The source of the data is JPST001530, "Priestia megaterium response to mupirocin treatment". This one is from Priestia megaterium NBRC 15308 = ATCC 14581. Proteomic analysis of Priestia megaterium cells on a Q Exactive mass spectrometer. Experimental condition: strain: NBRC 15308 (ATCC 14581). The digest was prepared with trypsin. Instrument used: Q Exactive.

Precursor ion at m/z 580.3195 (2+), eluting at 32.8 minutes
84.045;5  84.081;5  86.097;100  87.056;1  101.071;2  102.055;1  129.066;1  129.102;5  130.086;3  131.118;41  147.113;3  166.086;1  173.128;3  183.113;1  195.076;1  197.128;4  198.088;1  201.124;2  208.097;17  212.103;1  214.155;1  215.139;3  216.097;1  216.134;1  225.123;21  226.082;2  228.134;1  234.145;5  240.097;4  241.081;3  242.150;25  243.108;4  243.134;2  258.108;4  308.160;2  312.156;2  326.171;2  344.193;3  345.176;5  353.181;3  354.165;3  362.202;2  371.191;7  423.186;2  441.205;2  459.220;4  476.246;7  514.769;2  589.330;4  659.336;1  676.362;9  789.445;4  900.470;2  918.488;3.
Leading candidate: LQELSLNQSK
Est. probability: 99%
Modifications: none
Formula: C49H86N14O18
Error: -0.0 ppm
Intensity explained: 76%
Backbone bonds with an ion: 8 of 9
Protein: Polyhydroxyalkanoic acid inclusion protein PhaP (phaP, A0A0B6AN77)
Protein positions: 101-110
Precursor neutral mass: 1158.624 Da
Fragment assignments:
86.10 → imm(L/I)
242.15 → b2
225.12 → b2-NH3
676.36 → y6
371.19 → b3
476.25 → y4
345.18 → y3-NH3
84.05 → imm(E-H2O)
234.15 → y2
84.08 → imm(K-NH3)
129.10 → y1-H2O
258.11 → int(QE)
789.45 → y7
589.33 → y5
240.10 → int(QE-H2O)
459.22 → y4-NH3
243.11 → int(NQ)
215.14 → int(EL-CO)
173.13 → int(LS-CO)
354.17 → b3-NH3
130.09 → y1-NH3
147.11 → y1
344.19 → y3-H2O
918.49 → y8
353.18 → b3-H2O
362.20 → y3
101.07 → imm(Q)
201.12 → int(LS)
243.13 → int(EL)
514.77 → y9-H2O^2
900.47 → y8-H2O
216.13 → y2-H2O
198.09 → int(QS-H2O)
183.11 → int(LS-H2O)
214.16 → a2
659.34 → y6-NH3
87.06 → imm(N)
102.06 → imm(E)
228.13 → int(LN)
216.10 → int(QS)